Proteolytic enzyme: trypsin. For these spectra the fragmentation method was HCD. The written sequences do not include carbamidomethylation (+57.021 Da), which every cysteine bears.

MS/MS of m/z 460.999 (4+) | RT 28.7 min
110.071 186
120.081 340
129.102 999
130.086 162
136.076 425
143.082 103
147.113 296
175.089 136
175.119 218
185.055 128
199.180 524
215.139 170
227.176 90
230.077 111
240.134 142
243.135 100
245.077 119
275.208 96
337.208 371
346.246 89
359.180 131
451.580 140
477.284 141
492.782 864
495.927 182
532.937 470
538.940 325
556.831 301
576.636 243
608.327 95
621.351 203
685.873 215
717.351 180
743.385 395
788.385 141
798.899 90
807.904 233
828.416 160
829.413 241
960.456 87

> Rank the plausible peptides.
1. IIEDEEKPVDLTAGRR: 99%

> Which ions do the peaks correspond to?
175.119: y1, 130.086: y3+++, 337.208: y6++, 492.782: y9++, 556.831: y10++, 621.351: y11++, 685.873: y12++, 743.385: y13++, 495.927: y13+++, 807.904: y14++, 538.940: y14+++, 576.636: y15+++, 227.176: b2, 798.899: y14-H2O++, 199.180: a2, 215.139: internal LT, 243.135: internal IE, 245.077: internal ED
Looks chimeric with: DNSTMGYMMAKK/3 at m/z 459.54, with 147.113: y1, 230.077: b2, 275.208: y2, 346.246: y3, 477.284: y4, 608.327: y5, 828.416: y7